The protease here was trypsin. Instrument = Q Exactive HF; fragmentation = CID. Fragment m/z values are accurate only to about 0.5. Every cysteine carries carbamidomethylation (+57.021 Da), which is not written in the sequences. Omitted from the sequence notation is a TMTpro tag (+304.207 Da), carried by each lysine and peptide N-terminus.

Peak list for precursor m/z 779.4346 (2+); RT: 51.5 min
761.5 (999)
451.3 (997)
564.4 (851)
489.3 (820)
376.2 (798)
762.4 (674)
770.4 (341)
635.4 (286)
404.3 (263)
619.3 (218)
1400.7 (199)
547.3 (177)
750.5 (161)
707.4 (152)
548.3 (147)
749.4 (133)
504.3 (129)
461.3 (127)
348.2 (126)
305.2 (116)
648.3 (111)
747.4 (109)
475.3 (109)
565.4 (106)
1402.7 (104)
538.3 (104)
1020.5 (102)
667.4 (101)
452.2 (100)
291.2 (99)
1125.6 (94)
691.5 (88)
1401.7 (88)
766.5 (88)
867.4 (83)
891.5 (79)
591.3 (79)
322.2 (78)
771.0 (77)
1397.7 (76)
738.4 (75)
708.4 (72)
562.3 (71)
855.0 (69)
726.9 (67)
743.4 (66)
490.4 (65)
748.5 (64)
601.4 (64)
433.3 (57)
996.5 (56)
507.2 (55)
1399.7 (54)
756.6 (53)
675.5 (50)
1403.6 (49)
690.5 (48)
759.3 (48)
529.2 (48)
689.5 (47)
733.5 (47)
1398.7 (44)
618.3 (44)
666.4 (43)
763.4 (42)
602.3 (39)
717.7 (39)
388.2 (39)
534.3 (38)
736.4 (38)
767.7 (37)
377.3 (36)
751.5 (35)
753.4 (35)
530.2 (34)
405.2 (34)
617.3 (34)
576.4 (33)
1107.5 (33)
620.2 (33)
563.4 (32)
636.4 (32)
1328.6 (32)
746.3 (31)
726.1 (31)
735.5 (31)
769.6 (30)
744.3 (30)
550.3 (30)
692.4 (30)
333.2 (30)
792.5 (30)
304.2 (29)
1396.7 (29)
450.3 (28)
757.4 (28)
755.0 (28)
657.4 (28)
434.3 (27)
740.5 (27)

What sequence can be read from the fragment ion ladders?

From precursor m/z 779.4346 and charge 2+, the neutral mass comes to 1556.855 Da.

y ions in order from the C-terminus, measured from water plus a proton (19.018):
y1 451.3: +432.3 = K(+304.21)
y2 538.3: +87.0 = S
y3 667.4: +129.1 = E
y4 766.5: +99.1 = V
y5 867.4: +100.9 = T
y6 996.5: +129.1 = E
y7 1125.6: +129.1 = E
How far from the last y ion to MH+? 432.3 = Q with the terminal +304.21

Series: b; read from: N-terminus; start: a proton (1.007):
b2 562.3: +561.3 = possibly A + W, or C(+57.02) + P, or E + Q, or R + T, after taking off the terminal +304.21 (order not shown)
b3 691.5: +129.2 = E
b4 792.5: +101.0 = T
b5 891.5: +99.0 = V
b6 1020.5: +129.0 = E
Difference between MH+ less water and the last b ion: 519.4 = possibly K(+304.21) + S (order not shown)

The peptide QEETVESK is the match, with a theoretical mass of 1556.854 Da.

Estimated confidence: very high
Peak labels: y1 = 451.3 | y2 = 538.3 | y3 = 667.4 | y4 = 766.5 | y5 = 867.4 | y6 = 996.5 | y7 = 1125.6 | b2 = 562.3 | b3 = 691.5 | b4 = 792.5 | b5 = 891.5 | b6 = 1020.5 | y4-17 = 749.4 | a2 = 534.3 | prec-18^2 = 770.4 | y1+i = 452.2 | b3+i = 692.4 | y4+i = 767.7